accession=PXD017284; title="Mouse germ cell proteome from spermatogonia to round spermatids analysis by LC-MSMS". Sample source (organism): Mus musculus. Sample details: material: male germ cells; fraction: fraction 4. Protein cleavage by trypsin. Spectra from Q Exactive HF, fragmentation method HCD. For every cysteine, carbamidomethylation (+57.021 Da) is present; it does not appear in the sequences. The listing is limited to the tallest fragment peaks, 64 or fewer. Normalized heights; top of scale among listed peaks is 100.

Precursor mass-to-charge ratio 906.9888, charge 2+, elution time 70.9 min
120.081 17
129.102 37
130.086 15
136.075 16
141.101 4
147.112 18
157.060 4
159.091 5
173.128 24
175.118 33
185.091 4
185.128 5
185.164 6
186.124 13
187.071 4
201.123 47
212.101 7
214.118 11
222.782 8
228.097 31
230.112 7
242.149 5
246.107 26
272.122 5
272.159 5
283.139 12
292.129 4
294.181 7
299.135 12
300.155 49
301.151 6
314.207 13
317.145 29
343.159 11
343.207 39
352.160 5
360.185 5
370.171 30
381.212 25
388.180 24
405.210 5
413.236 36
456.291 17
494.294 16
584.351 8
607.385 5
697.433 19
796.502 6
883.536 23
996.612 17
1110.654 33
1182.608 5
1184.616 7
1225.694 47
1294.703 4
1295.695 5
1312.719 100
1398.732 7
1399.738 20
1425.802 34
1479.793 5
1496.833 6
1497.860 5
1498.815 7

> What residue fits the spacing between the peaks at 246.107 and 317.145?
Here the gap is 71.038, a match for alanine (A) with its residue mass of 71.037.

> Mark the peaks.
175.118 is y1, 343.207 is y3, 456.291 is y4, 584.351 is y5, 697.433 is y6, 796.502 is y7, 883.536 is y8, 996.612 is y9, 1110.654 is y10, 1225.694 is y11, 1312.719 is y12, 1425.802 is y13, 1496.833 is y14, 246.107 is b3, 317.145 is b4, 388.180 is b5, 1294.703 is y12-H2O, 1295.695 is y12-NH3, 157.060 is b2-H2O, 228.097 is b3-H2O, 299.135 is b4-H2O, 370.171 is b5-H2O, 360.185 is a5, 173.128 is internal LS-CO, 185.128 is internal AL, 201.123 is internal LS, 212.101 is internal SAA-H2O, 214.118 is internal AAA, 230.112 is internal SAA, 242.149 is internal LQ, 272.159 is internal ALS, 301.151 is internal SAAA, 343.159 is internal N[+0.9840]NL

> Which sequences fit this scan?
1. SSAAALSN[+0.9840]NLSVLQLPAR	fairly confident